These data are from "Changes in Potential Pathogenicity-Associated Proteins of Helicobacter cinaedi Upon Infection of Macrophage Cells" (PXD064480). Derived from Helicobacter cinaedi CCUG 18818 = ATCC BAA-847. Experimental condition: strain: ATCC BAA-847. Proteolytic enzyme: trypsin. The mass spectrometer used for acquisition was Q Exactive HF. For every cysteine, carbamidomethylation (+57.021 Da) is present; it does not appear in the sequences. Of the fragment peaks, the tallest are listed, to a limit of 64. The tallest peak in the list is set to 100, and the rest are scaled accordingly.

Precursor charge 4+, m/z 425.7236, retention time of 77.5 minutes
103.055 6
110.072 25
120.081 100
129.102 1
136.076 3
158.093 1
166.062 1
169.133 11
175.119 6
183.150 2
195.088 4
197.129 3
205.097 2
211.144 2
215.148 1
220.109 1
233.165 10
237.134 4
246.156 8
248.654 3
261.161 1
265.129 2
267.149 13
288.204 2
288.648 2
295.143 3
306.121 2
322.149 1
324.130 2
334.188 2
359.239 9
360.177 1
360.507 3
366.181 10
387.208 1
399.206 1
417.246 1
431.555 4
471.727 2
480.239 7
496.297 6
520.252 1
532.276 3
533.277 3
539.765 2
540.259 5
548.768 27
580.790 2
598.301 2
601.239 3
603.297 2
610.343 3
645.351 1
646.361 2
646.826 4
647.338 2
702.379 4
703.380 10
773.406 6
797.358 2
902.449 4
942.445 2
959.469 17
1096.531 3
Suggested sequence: FFLPVHGEYNHIAR, confident
Mods: none; Elemental formula: C81H114N22O19; Mass error: +1.3 ppm; Intensity explained: 85%; Bonds covered: 12 of 13; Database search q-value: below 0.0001; From protein: Ribonuclease J (rnj, A0AAI8MQ03); Measured neutral mass: 1698.865 Da
Interpreted peaks: 110.072 -> immonium H; 120.081 -> immonium F; 136.076 -> immonium Y; 158.093 -> y1-NH3+; 169.133 -> internal-PV-CO; 175.119 -> y1+; 183.150 -> internal-LP-CO; 195.088 -> internal-HG; 197.129 -> internal-PV; 211.144 -> internal-LP; 233.165 -> internal-FL-CO; 237.134 -> internal-VH; 246.156 -> y2+; 248.654 -> y4++; 261.161 -> internal-FL; 267.149 -> a2+; 295.143 -> b2+; 306.121 -> internal-HGE-H2O; 324.130 -> internal-HGE; 334.188 -> internal-PVH; 359.239 -> y3+; 366.181 -> y9+++; 387.208 -> y6++; 399.206 -> y10+++; 431.555 -> y11+++; 471.727 -> y8-NH3++; 480.239 -> y8++; 496.297 -> y4+; 520.252 -> internal-PVHGE; 539.765 -> y9-H2O++; 540.259 -> y9-NH3++; 548.768 -> y9++; 598.301 -> y10++; 610.343 -> y5+; 646.826 -> y11++; 773.406 -> y6+; 902.449 -> y7+; 942.445 -> y8-NH3+; 959.469 -> y8+; 1096.531 -> y9+